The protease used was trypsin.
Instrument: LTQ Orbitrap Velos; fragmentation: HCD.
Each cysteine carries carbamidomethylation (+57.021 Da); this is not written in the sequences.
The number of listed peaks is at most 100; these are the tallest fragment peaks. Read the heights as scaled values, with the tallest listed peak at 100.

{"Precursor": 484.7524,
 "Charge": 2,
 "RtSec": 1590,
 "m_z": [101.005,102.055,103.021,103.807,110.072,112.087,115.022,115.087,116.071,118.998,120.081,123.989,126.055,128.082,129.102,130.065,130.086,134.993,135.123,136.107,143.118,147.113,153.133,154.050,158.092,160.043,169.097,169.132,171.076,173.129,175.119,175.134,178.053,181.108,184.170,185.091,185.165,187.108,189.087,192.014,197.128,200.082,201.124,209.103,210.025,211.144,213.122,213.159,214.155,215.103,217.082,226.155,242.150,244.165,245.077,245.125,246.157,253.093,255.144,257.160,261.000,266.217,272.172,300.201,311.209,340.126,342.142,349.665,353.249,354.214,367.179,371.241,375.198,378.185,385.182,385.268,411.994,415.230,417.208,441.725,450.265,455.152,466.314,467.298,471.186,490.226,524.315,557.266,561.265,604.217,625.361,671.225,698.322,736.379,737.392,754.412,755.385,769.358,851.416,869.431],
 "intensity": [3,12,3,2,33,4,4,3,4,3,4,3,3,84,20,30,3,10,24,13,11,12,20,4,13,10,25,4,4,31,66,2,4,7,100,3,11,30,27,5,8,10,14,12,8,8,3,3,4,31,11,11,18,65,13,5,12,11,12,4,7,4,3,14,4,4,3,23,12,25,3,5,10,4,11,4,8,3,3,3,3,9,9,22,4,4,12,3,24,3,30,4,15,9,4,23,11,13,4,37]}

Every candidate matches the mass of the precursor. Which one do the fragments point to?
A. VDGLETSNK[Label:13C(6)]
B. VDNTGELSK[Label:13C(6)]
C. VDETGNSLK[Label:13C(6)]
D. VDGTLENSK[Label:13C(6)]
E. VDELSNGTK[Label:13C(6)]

Candidate C.

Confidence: very high, 99%
Ion assignments:
imm E: 102.055
y(1)-H2O: 135.123
y(1)-NH3: 136.107
y(1): 153.133
a(2): 187.108
b(2): 215.103
y(2): 266.217
y(3): 353.249
y(4)-NH3: 450.265
y(5): 524.315
y(6): 625.361
y(8)-H2O: 851.416
y(8): 869.431